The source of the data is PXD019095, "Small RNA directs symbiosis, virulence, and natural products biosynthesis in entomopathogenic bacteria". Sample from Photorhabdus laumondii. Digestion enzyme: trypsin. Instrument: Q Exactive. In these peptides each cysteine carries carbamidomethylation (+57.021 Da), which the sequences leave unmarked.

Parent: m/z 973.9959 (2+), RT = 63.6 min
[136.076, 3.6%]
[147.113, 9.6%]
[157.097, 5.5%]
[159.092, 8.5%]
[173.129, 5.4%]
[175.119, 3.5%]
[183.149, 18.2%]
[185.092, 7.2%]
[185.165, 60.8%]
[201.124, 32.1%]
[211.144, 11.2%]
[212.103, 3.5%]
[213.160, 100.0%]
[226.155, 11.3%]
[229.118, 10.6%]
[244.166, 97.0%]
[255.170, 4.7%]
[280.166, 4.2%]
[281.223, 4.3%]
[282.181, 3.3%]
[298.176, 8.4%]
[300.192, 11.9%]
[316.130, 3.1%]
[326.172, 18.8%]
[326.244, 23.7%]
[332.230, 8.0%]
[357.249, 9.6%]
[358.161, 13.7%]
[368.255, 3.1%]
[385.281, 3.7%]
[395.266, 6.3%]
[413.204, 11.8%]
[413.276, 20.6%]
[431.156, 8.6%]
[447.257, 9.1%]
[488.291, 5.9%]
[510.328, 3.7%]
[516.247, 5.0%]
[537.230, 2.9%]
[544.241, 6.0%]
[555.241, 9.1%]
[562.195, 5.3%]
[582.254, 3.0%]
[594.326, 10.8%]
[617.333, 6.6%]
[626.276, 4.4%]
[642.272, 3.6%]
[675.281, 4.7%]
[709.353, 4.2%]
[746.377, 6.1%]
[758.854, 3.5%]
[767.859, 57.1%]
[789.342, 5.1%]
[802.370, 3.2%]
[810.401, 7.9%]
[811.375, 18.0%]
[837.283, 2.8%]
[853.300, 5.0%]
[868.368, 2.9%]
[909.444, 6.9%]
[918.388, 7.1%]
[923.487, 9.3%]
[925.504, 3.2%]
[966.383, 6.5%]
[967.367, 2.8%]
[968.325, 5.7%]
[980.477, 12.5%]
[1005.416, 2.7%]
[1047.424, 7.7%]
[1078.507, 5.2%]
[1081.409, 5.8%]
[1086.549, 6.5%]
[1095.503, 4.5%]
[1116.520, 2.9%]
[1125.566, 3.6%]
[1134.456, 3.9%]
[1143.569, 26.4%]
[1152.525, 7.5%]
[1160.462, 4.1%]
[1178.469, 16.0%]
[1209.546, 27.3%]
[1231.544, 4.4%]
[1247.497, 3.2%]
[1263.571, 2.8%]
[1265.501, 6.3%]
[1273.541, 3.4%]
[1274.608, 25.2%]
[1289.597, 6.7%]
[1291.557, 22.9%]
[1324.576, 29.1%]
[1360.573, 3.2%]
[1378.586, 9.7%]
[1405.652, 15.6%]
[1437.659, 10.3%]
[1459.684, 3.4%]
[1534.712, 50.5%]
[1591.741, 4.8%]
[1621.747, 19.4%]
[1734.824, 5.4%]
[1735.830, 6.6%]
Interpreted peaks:
- 147.113: y(1)
- 244.166: y(2)
- 357.249: y(3)
- 488.291: y(4)
- 617.333: y(5)
- 746.377: y(6)
- 909.444: y(7)
- 980.477: y(8)
- 1095.503: y(9)
- 1152.525: y(10)
- 1209.546: y(11)
- 1324.576: y(12)
- 1437.659: y(13)
- 1534.712: y(14)
- 767.859: y(14)++
- 1621.747: y(15)
- 811.375: y(15)++
- 1734.824: y(16)
- 213.160: b(2)
- 326.244: b(3)
- 413.276: b(4)
- 510.328: b(5)
- 1459.684: b(14)
- 226.155: y(2)-H2O
- 758.854: y(14)-H2O++
- 802.370: y(15)-H2O++
- 395.266: b(4)-H2O
- 185.165: a(2)
- 385.281: a(4)
- 157.097: int(SP-CO)
- 173.129: int(IS-CO)
- 183.149: int(PL-CO)
- 185.092: int(SP)
- 201.124: int(IS)
- 211.144: int(PL)
- 280.166: int(ISP-H2O)
- 282.181: int(VIS-H2O)
- 298.176: int(ISP)
- 300.192: int(VIS)
- 326.172: int(PLD)
- 413.204: int(SPLD)
- 555.241: int(PLDGGD)
- 136.076: imm. Y
- 1735.830: y(16) M+1
Likeliest peptide: LVISPLDGGDAYEEMIPK (confidence 0.99)
Mods: none
Calculated monoisotopic mass: 1945.9707 Da
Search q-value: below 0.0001
Source protein: DNA-directed RNA polymerase subunit beta' (rpoC, Q7N9A3)
Observed mass: 1945.977 Da
Residues the ladder does not order: L1-V2
Looks chimeric with: IDEWMMGYLTDFDGKK, charge 2, m/z 974.95; its peaks: b(2) 229.118, y(3) 332.230, b(3) 358.161, y(4) 447.257, b(4) 544.241, y(5) 594.326, b(5) 675.281, y(6) 709.353, y(7) 810.401, y(8) 923.487, y(9) 1086.549, y(10) 1143.569, y(11) 1274.608, y(12) 1405.652, y(13) 1591.741